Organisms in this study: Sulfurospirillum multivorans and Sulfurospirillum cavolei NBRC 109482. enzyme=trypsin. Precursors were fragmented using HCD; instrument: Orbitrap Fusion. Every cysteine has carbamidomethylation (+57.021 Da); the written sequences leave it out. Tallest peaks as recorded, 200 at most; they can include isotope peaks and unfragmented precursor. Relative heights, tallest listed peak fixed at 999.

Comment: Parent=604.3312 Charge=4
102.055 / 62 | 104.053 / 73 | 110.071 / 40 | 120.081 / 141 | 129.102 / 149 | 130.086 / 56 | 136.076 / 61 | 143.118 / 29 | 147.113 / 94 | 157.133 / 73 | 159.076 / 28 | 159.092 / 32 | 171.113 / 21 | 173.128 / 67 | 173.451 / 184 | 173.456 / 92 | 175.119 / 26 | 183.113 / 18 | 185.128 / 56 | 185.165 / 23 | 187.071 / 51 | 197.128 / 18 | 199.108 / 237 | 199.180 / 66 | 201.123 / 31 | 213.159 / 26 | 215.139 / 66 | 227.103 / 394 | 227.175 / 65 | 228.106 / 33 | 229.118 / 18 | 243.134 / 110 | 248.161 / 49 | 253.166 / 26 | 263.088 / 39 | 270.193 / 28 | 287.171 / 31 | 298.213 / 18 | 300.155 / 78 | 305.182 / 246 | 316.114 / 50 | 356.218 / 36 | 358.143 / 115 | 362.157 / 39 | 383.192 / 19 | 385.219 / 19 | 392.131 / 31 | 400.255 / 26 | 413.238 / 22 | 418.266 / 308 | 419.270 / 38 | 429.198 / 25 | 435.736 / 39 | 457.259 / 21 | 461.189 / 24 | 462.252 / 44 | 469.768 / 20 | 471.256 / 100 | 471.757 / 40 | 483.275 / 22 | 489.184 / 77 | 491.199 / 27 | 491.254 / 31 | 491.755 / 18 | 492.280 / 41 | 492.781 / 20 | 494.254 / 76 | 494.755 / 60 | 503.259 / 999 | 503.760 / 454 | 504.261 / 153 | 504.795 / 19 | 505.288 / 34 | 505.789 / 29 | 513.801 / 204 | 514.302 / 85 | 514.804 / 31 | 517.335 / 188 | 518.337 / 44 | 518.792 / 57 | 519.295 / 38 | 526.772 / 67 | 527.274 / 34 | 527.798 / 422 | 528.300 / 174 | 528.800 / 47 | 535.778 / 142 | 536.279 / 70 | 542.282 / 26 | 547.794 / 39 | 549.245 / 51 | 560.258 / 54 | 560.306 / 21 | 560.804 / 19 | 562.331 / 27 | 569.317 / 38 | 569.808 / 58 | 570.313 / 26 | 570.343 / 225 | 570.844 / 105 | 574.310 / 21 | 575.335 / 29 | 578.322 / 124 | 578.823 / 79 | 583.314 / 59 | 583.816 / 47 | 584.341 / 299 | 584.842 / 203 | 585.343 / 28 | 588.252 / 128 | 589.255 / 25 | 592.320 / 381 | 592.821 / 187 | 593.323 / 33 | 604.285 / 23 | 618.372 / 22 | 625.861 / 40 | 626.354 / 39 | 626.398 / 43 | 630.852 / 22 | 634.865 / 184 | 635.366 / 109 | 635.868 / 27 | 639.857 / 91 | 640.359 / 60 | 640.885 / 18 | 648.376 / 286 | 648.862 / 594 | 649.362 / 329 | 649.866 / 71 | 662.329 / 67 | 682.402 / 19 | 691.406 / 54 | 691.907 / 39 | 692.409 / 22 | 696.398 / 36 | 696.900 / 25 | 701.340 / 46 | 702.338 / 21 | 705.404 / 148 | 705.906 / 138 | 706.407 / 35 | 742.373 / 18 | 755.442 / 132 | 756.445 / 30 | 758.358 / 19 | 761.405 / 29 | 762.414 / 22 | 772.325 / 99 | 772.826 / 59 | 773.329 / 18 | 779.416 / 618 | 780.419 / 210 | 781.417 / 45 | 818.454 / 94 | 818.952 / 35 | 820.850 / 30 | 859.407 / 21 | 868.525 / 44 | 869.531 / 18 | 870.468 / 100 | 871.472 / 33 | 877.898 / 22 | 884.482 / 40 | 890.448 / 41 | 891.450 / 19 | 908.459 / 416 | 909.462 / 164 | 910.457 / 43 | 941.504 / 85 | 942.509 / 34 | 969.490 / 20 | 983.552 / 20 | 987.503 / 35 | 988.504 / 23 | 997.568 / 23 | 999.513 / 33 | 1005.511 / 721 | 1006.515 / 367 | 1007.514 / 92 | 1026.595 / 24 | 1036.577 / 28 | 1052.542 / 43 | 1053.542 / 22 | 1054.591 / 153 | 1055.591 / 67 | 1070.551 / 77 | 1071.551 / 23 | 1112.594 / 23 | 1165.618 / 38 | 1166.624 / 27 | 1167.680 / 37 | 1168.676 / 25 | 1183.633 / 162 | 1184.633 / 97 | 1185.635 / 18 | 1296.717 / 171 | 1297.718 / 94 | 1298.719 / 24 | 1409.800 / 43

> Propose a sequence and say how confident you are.
LRDKLEDALLEIPEMMVIGTK
Conf.: 0.99

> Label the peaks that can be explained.
* 503.26 = y9++
* 1005.51 = y9+
* 779.42 = y7+
* 648.86 = b11++
* 503.76 = y9++ M+1
* 527.80 = b9++
* 908.46 = y8+
* 227.10 = PE internal
* 1006.52 = y9+ M+1
* 649.36 = b11++ M+1
* 418.27 = y4+
* 584.34 = b10++
* 648.38 = y6+
* 305.18 = y3+
* 199.11 = PE-CO internal
* 780.42 = y7+ M+1
* 584.84 = b10++ M+1
* 517.34 = y5+
* 528.30 = b9++ M+1
* 1296.72 = b11+
* 909.46 = y8+ M+1
* 1054.59 = b9+
* 504.26 = y9++ M+2
* 129.10 = y1-H2O+
* 705.40 = b12++
* 705.91 = b12++ M+1
* 755.44 = b6+
* 588.25 = PEMMV internal
* 358.14 = PEM internal
* 243.13 = LE internal
* 870.47 = b7+
* 471.26 = b8++
* 818.45 = b14++
* 147.11 = y1+
* 1297.72 = b11+ M+1
* 1007.51 = y9+ M+2
* 639.86 = b11-H2O++
* 941.50 = b8+
* 300.16 = DAL internal
* 489.18 = PEMM internal
* 494.25 = y9-H2O++
* 157.13 = AL-CO internal
* 104.05 = imm. M
* 649.87 = b11++ M+2
* 1055.59 = b9+ M+1
* 199.18 = LL-CO internal
* 215.14 = LE-CO internal
* 227.18 = LL internal
* 102.06 = imm. E
* 494.76 = y9-H2O++ M+1
* 640.36 = b11-H2O++ M+1
* 518.79 = b9-H2O++
* 185.13 = AL internal
* 130.09 = y1-NH3+
* 187.07 = DA internal
* 316.11 = EDA internal
* 248.16 = y2+
* 528.80 = b9++ M+2
* 701.34 = PEMMVI internal
* 781.42 = y7+ M+2
* 462.25 = b8-H2O++
* 518.34 = y5+ M+1
* 910.46 = y8+ M+2
* 626.40 = b5+
* 1409.80 = b12+
* 890.45 = y8-H2O+
* 471.76 = b8++ M+1
* 263.09 = MM internal
* 435.74 = b7++
* 362.16 = MMV internal
* 519.30 = b9-H2O++ M+1
* 419.27 = y4+ M+1
* 1167.68 = b10+
* 356.22 = LLE internal
* 696.40 = b12-H2O++
* 987.50 = y9-H2O+
* 818.95 = b14++ M+1
* 706.41 = b12++ M+2
* 942.51 = b8+ M+1
* 871.47 = b7+ M+1
* 228.11 = PE internal M+1
* 392.13 = EMM internal
* 201.12 = y4-NH3++
* 287.17 = y3-H2O+
* 756.45 = b6+ M+1
* 761.41 = y7-H2O+
* 575.34 = b10-H2O++
* 143.12 = IG-CO internal
* 159.08 = GT internal
* 585.34 = b10++ M+2
* 270.19 = b2+
* 1036.58 = b9-H2O+
* 491.20 = EMMV internal
* 213.16 = VI internal
* 400.26 = y4-H2O+
* 253.17 = b2-NH3+
* 696.90 = b12-H2O++ M+1
* 1168.68 = b10+ M+1
* 589.26 = PEMMV internal M+1
* 429.20 = LEDA internal
* 1298.72 = b11+ M+2
* 1026.60 = a9+
* 185.17 = VI-CO internal
* 988.50 = y9-H2O+ M+1
* 413.24 = DALL internal
* 762.41 = y7-H2O+ M+1
* 702.34 = PEMMVI internal M+1
* 171.11 = IG internal
* 385.22 = b3+
* 891.45 = y8-H2O+ M+1
* 298.21 = ALL internal

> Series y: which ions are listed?
y1, y2, y3, y4, y5, y6, y7, y8 and y9.